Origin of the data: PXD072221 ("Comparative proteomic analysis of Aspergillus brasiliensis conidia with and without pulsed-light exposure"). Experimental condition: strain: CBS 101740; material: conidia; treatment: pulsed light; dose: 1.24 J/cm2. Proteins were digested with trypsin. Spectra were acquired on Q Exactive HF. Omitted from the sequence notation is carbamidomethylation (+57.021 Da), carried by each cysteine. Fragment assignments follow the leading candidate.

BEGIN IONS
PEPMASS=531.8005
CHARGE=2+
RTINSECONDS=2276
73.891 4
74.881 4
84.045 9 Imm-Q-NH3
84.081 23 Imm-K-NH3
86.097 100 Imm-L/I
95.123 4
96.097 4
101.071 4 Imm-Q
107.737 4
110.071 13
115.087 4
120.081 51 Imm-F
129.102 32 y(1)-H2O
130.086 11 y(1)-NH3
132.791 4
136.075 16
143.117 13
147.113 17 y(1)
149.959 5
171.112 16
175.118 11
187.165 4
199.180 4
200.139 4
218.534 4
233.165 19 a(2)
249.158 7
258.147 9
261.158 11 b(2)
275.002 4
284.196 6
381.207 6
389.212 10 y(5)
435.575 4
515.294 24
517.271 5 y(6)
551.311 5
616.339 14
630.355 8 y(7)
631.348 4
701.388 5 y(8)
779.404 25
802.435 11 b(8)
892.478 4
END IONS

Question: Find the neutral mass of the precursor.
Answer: 1061.586 Da, which is the difference m/z − 1.00728 multiplied by 2.

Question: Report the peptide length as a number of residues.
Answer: Number of residues: 11.

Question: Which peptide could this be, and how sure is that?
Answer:
1. FLTALQGAGGK | 0.99

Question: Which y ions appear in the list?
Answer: y1, y5, y6, y7 and y8.

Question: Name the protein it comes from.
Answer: Tryptophan--tRNA ligase, cytoplasmic (ASPBRDRAFT_130929, A0A1L9UCY0), residues 283 to 293.